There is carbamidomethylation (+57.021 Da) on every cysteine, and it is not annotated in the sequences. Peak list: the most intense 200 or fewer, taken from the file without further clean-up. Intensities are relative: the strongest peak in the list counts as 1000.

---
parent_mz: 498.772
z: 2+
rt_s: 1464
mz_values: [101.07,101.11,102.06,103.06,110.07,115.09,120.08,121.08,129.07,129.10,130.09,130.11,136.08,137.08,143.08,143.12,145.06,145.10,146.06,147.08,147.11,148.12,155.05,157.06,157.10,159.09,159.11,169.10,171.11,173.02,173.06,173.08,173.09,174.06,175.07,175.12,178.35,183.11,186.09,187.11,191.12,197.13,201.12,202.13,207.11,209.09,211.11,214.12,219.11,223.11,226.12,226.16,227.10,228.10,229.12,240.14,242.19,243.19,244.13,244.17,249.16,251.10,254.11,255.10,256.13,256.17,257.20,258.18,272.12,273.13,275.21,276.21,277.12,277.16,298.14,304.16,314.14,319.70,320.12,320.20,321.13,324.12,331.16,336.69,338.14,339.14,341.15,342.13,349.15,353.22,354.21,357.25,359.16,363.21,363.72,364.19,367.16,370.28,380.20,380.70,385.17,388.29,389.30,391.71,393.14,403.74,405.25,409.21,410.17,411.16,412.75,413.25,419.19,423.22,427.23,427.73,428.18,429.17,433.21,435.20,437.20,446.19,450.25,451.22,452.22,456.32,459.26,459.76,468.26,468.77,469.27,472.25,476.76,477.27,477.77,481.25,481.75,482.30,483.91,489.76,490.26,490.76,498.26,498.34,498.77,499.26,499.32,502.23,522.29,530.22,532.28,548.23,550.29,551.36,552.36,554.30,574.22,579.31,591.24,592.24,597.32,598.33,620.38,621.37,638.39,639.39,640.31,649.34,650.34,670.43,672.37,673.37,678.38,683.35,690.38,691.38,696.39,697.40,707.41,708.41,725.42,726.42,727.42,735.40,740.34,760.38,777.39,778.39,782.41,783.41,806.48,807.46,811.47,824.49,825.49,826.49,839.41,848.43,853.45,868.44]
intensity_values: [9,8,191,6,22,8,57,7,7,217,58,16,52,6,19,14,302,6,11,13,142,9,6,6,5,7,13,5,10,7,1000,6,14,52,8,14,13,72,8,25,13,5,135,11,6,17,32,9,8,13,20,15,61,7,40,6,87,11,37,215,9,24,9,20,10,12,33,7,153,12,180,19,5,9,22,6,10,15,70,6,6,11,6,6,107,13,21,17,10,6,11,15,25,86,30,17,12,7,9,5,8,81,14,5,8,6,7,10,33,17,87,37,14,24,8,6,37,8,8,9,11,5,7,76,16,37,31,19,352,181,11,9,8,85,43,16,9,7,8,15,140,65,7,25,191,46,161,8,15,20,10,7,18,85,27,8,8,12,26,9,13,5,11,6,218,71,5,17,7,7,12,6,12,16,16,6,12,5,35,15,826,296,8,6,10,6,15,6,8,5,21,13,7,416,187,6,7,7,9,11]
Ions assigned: y1 = 147.11; y2 = 275.21; y3 = 388.29; y4 = 551.36; y5 = 638.39; y5++ = 319.70; y6 = 725.42; y6++ = 363.21; y7 = 824.49; y7++ = 412.75; b1 = 173.06; b2 = 272.12; b3 = 359.16; b4 = 446.19; y1-H2O = 129.10; y1-NH3 = 130.09; y2-H2O = 257.20; y2-NH3 = 258.18; y3-H2O = 370.28; y5-H2O = 620.38; y6-H2O = 707.41; y6-H2O++ = 354.21; y7-H2O = 806.48; y7-NH3 = 807.46; y7-H2O++ = 403.74; b2-H2O = 254.11; b3-H2O = 341.15; b4-H2O = 428.18; b5-H2O = 591.24; a1 = 145.06; a2 = 244.13; a3 = 331.16; prec-H2O++ = 489.76; prec-NH3++ = 490.26; prec++ = 498.77; int(SS-CO) = 147.08; int(SS-H2O) = 157.06; int(VS-CO) = 159.11; int(VS-H2O) = 169.10; int(SS) = 175.07; int(VS) = 187.11; int(SY-CO) = 223.11; int(LK) = 242.19; int(YL-CO) = 249.16; int(SY) = 251.10; int(YL) = 277.16; int(SSY-H2O) = 320.12; int(SSY) = 338.14; int(SYL) = 364.19; int(YLK) = 405.25; int(VSSY) = 437.20; int(SSYL) = 451.22; imm K = 101.11; imm E = 102.06; imm Y = 136.08; imm E 13C = 103.06; y1-H2O 13C = 130.11; imm Y 13C = 137.08; a1 13C = 146.06; y1 13C = 148.12; b1 13C = 174.06; int(LK) 13C = 243.19; b2 13C = 273.13; y2 13C = 276.21; y5++ 13C = 320.20; int(SSY-H2O) 13C = 321.13; int(SSY) 13C = 339.14; y6++ 13C = 363.72; y3 13C = 389.30; y7++ 13C = 413.25; int(SSYL) 13C = 452.22; prec-NH3++ 13C = 490.76; y4 13C = 552.36; b5-H2O 13C = 592.24; y5 13C = 639.39; y6-H2O 13C = 708.41; y6 13C = 726.42; y6 13C2 = 727.42; y7 13C = 825.49; y7 13C2 = 826.49
Proposed peptide: [Carbamyl]-EVSSYLKK 90%
Molecular formula: C44H73N11O15 | Matched intensity: 70% | Bonds covered: 7 of 7 | Precursor neutral mass: 995.529 Da | Order not fixed by the main ion series: none

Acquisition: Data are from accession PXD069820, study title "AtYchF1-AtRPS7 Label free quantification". The sample analysed here came from Arabidopsis thaliana. Recorded for this sample: material: whole seedlings; time: 11 days old. Cleaved with trypsin. Which instrument and fragmentation? Orbitrap Fusion Lumos and HCD.